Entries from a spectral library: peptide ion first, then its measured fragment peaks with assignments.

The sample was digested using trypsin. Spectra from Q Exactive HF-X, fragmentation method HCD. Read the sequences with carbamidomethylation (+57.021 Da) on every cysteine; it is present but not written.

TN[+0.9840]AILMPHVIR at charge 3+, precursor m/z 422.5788
104.055/76 <imm. M>
129.067/34
157.136/102 <int AI-28>
159.079/97 <int N[+0.9840]A-28>
169.136/94
175.122/76 <y1>
185.131/77 <int AI>
187.074/75 <int N[+0.9840]A>
199.074/84 <b2-18>
199.183/148 <int IL-28>
217.085/276 <b2>
217.139/136 <int LM-28>
227.179/211 <int IL>
235.122/66 <int PH>
242.117/50
245.136/41 <int LM>
255.136/60
260.127/44 <a3>
262.673/177 <y4^2>
270.111/34 <b3-18>
272.164/39
288.123/102 <b3>
288.207/47 <y2>
298.216/80 <int AIL>
300.159/186 <int N[+0.9840]AI>
300.940/34
311.199/547 <y5^2>
355.203/77
376.720/133 <y6^2>
385.248/36
387.277/102 <y3>
413.245/86 <int N[+0.9840]AIL>
433.263/90 <y7^2>
489.805/68 <y8^2>
524.338/109 <y4>
621.391/999 <y5>
644.446/32
731.477/59
752.433/358 <y6>
865.519/295 <y7>
Conf.: near certain

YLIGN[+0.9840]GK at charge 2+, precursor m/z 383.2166
102.057/32
119.051/31
120.083/231
129.104/115 <y1-18>
130.088/35 <y1-17>
136.078/999 <imm. Y>
147.115/61 <y1>
157.136/112
175.122/176
183.115/195
185.131/44
186.125/23 <y2-18>
199.183/34
201.126/144
204.137/306 <y2>
211.111/61
229.121/27
249.163/557 <a2>
277.158/122 <b2>
284.687/42
290.150/83
294.149/57
301.155/31 <y3-18>
303.218/25
312.159/30
319.166/194 <y3>
334.732/114
358.176/54 <y4-18>
376.188/309 <y4>
432.262/26
437.220/278
466.247/35
467.249/56
471.263/69
489.273/391 <y5>
516.321/30
536.290/204
579.334/35
580.339/83
602.362/120 <y6>
Conf.: near certain

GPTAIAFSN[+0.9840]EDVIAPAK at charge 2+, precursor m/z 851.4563
127.089/213 <a2>
129.104/224 <y1-18>
136.077/131
147.115/287 <y1>
155.084/244 <b2>
218.153/138 <y2>
229.121/251
238.122/465 <b3-18>
244.096/122
256.132/425 <b3>
281.164/129
283.144/149
299.176/188 <a4>
309.160/699 <b4-18>
315.207/999 <y3>
327.171/763 <b4>
380.199/214
386.245/781 <y4>
398.209/322
412.261/611 <a5>
422.246/314 <b5-18>
440.256/307 <b5>
445.197/127
457.236/128 <int EDVI>
483.301/131 <a6>
493.285/156 <b6-18>
499.331/218 <y5>
511.295/264 <b6>
531.285/372
573.322/228
623.846/173
737.904/154
842.953/142
853.494/162
957.511/175 <y9>
1044.541/494 <y10>
1145.635/424
1191.611/657 <y11>
1262.649/982 <y12>
1375.737/272 <y13>
Conf.: very likely